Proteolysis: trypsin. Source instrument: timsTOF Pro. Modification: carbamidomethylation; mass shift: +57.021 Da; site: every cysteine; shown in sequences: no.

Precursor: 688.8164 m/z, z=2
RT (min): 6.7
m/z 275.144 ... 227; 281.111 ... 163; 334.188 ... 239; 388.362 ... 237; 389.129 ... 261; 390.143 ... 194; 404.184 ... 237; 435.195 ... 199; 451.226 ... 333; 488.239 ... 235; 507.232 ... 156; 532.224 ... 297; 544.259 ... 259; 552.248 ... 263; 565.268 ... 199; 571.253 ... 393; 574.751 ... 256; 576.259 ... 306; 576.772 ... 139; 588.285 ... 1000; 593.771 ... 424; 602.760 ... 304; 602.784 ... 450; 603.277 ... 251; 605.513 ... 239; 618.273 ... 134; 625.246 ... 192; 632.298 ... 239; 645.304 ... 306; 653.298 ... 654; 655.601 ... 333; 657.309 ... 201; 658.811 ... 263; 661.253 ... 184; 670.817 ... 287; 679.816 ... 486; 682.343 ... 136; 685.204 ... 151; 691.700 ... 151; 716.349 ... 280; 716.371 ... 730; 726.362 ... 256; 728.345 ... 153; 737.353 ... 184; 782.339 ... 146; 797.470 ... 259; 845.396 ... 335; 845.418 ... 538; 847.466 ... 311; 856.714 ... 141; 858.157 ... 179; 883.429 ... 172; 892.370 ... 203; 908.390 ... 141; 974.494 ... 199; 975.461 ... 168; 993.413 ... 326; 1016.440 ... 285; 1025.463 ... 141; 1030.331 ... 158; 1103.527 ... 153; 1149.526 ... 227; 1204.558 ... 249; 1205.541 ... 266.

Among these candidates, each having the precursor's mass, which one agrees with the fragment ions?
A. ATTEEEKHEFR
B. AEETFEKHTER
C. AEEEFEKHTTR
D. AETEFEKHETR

ATTEEEKHEFR, listed as A.

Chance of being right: 99%
Assigned peaks: 451.226 [y3], 532.224 [b5], 552.248 [y8(2+)], 571.253 [y4-NH3], 588.285 [y4], 593.771 [y9-H2O(2+)], 602.784 [y9(2+)], 653.298 [y10(2+)], 661.253 [b6], 679.816 [parent-H2O(2+)], 716.371 [y5], 845.418 [y6], 908.390 [b8-H2O], 1103.527 [y8], 1204.558 [y9]